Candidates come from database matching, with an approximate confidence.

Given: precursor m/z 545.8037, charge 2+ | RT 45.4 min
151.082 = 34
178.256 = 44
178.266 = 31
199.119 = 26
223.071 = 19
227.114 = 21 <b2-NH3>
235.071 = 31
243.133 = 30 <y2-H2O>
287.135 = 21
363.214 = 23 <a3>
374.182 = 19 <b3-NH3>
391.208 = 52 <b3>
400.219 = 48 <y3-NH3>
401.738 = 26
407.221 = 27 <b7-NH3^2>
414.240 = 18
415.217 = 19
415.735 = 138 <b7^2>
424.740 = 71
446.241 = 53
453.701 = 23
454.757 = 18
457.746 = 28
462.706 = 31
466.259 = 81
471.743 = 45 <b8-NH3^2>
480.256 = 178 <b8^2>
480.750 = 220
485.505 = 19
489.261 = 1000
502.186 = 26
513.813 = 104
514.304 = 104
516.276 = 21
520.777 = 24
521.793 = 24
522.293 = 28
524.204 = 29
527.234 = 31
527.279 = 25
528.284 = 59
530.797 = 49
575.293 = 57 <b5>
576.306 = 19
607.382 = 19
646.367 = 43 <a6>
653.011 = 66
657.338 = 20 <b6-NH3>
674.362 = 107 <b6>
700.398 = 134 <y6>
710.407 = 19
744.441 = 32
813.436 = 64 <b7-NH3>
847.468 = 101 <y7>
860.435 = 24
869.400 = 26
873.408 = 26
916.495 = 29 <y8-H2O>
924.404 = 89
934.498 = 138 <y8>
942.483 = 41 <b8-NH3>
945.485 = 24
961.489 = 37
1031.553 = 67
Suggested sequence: RSFPSVREL
ID confidence: firm
Runners-up: none in contention
Error: -0.2 ppm
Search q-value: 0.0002
Protein match: Non-receptor tyrosine-protein kinase TYK2 (TYK2, P29597)
Location: 521-529
Protein's organism: Homo sapiens
Neutral mass: 1089.593 Da
Residues whose order the peaks leave open: P4-S5

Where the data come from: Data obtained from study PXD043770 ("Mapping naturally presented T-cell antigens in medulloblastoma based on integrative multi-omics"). The sample was taken from Homo sapiens. Sample details: material: brain tumor tissue; clinical group: medulloblastoma; extract: HLA class I immunoprecipitation (W6/32). A protease was not used on the sample before the peptides were measured. Note that the data were acquired on Orbitrap Fusion Lumos with CID fragmentation.